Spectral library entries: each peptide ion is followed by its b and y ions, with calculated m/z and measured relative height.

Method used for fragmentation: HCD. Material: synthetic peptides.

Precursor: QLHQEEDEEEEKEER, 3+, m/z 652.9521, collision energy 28
[175.1190,17] = y1
[242.1499,8] = b2
[281.1532,8] = y4^2+
[304.1616,17] = y2
[345.6745,8] = y5^2+
[379.2088,17] = b3
[433.2041,17] = y3
[474.7171,17] = y7^2+
[539.2384,33] = y8^2+
[561.2991,17] = y4
[596.7518,8] = y9^2+
[661.2731,8] = y10^2+
[690.3417,17] = y5
[725.7944,25] = y11^2+
[789.8237,42] = y12^2+
[819.3843,25] = y6
[858.3532,100] = y13^2+
[948.4269,8] = y7

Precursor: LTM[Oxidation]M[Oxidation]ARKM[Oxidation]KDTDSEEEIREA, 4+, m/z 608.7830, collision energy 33
[215.1390,19] = b2
[244.6450,1] = y4^2+
[362.1744,1] = b3
[375.1987,35] = y3
[488.2827,74] = y4
[490.8965,4] = b12^3+
[519.9072,3] = b13^3+
[562.9214,6] = b14^3+
[605.9355,3] = b15^3+
[617.3253,77] = y5
[627.8038,2] = b10^2+
[641.9741,1] = y16^3+
[678.3276,2] = b11^2+
[690.9858,4] = y17^3+
[735.8411,7] = b12^2+
[736.3480,5] = b6
[739.9977,16] = y18^3+
[746.3679,100] = y6
[773.6802,29] = y19^3+
[779.3571,7] = b13^2+
[843.8784,10] = b14^2+
[875.4105,13] = y7
[908.3997,5] = b15^2+
[962.4425,17] = y8
[972.9210,2] = b16^2+
[1077.4695,3] = y9
[1178.5172,3] = y10
[1293.5441,2] = y11

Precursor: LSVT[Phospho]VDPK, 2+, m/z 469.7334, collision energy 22
[147.1128,3] = y1
[201.1234,12] = b2
[244.1656,100] = y2
[300.1918,2] = b3
[359.1925,5] = y3
[369.6753,5] = y6^2+
[413.1913,3] = y7^2+
[458.2609,3] = y4
[481.2058,2] = b4
[580.2742,4] = b5
[639.2750,6] = y5
[695.3011,40] = b6
[738.3433,14] = y6
[825.3754,20] = y7

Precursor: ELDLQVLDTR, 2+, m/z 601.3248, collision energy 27
[175.1190,6] = y1
[243.1339,22] = b2
[276.1666,82] = y2
[358.1609,40] = b3
[366.2060,6] = y6^2+
[391.1936,47] = y3
[422.7480,6] = y7^2+
[471.2449,9] = b4
[480.2614,1] = y8^2+
[504.2776,85] = y4
[536.8035,2] = y9^2+
[599.3035,8] = b5
[603.3461,100] = y5
[698.3719,6] = b6
[731.4046,68] = y6
[844.4887,21] = y7
[959.5156,48] = y8

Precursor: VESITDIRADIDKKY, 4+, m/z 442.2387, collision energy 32
[182.0812,10] = y1
[219.6392,3] = y3^2+
[229.1183,41] = b2
[277.1526,2] = y4^2+
[310.1761,47] = y2
[316.1503,7] = b3
[333.6947,11] = y5^2+
[374.5486,28] = y9^3+
[438.2711,29] = y3
[446.5735,8] = y11^3+
[484.2682,4] = y12^3+
[486.2596,2] = b13^3+
[504.7773,5] = y8^2+
[553.2980,9] = y4
[561.3193,59] = y9^2+
[618.8328,28] = y10^2+
[666.3821,4] = y5
[669.3566,100] = y11^2+
[725.8986,8] = y12^2+
[769.4147,4] = y13^2+
[852.4462,1] = y7
[1100.5582,2] = b10

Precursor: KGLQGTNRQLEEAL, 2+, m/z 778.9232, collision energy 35
[132.1019,26] = y1
[186.1237,16] = b2
[203.1390,20] = y2
[299.2078,24] = b3
[332.1816,3] = y3
[427.2664,9] = b4
[428.2434,9] = b8^2+
[492.2727,23] = b9^2+
[548.8147,21] = b10^2+
[613.3360,72] = b11^2+
[677.8573,100] = b12^2+
[699.3784,33] = b7
[713.3759,49] = b13^2+
[855.4796,11] = b8
[858.4680,6] = y7
[972.5109,11] = y8
[983.5381,8] = b9
[1073.5586,14] = y9
[1096.6222,8] = b10
[1130.5801,71] = y10
[1225.6648,12] = b11
[1258.6385,34] = y11
[1354.7074,6] = b12
[1371.7227,7] = y12
[1428.7441,33] = y13